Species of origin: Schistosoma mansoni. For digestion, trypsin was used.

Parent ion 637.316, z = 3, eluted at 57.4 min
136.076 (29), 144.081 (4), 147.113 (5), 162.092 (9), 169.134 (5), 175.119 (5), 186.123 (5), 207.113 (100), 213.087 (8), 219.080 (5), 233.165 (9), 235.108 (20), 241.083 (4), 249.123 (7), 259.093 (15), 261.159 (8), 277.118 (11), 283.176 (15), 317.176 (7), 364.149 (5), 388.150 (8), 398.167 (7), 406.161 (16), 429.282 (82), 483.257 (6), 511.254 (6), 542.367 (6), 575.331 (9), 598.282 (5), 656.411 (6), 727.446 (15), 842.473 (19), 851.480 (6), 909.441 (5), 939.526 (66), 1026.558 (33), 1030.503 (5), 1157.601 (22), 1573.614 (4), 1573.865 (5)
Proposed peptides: {"SFEEFLMSPDANIPGKK": "99%"}
Intensity explained: 83%; Source protein: Dimethylargininase (A0A5K4F1Q9); Position in protein: 16-32; Precursor neutral mass: 1908.926 Da; Residues whose order the peaks leave open: S1-F2, E4-L6, P14-K16
Annotation: 207.113 a2, 429.282 y4, 939.526 y9, 1026.558 y10, 1157.601 y11, 235.108 b2, 842.473 y8, 406.161 internal FEE, 283.176 internal PGK, 259.093 internal EE, 727.446 y7, 277.118 internal FE, 233.165 internal FL-CO, 388.150 internal FEE-H2O, 213.087 internal PD, 261.159 internal FL, 398.167 internal PDAN, 249.123 internal FE-CO, 656.411 y6, 511.254 internal PDANI, 542.367 y5, 364.149 b3, 147.113 y1, 186.123 internal GK, 219.080 internal MS, 241.083 internal EE-H2O